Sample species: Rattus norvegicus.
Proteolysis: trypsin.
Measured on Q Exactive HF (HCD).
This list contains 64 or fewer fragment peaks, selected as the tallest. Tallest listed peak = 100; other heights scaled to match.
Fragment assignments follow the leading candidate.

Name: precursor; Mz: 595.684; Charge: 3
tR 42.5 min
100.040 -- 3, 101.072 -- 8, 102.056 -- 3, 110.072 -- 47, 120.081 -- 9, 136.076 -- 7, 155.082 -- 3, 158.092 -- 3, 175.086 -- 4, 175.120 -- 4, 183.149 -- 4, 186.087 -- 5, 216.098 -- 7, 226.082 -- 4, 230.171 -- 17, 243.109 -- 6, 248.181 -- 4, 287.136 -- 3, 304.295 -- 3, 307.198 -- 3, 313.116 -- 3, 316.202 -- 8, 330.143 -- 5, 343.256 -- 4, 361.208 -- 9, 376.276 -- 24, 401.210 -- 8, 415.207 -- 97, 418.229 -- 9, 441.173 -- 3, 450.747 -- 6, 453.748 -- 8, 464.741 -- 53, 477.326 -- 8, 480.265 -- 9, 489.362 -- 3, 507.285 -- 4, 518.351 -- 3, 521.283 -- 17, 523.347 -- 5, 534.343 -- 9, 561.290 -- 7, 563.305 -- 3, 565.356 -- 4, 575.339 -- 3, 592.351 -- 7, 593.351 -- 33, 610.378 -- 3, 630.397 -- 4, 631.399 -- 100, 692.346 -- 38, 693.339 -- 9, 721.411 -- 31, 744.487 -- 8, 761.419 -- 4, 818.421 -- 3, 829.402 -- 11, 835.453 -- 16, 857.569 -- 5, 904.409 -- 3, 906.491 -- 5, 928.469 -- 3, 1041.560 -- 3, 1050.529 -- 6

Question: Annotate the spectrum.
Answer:
imm E: 102.06
imm H: 110.07
imm F: 120.08
int(PG): 155.08
whole tag: 230.17
y4-H2O^2+: 307.20
y4^2+: 316.20
y1: 376.28
b5^2+: 415.21
b6^2+: 464.74
y2: 477.33
b7^2+: 521.28
y3: 534.34
b3: 563.31
y4: 631.40
b4: 692.35
y5: 744.49
b5: 829.40
y6: 857.57
b6: 928.47
b7: 1041.56

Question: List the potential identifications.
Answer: (+229.16)-DFAEHVLIPGTK(+229.16)
Certainty: 0.99

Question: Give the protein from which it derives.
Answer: Vitamin K-dependent protein Z (Proz_predicted, A6IWJ9), residues 326 to 337 (other genes whose proteins hold it: 1).

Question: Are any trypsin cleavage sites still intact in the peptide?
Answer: No.

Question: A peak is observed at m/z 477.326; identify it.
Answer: The annotation at m/z 477.326 is y2, which stands for the last 2 residues (TK), charge 1+.

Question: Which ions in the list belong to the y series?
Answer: y1, y2, y3, y4, y5 and y6.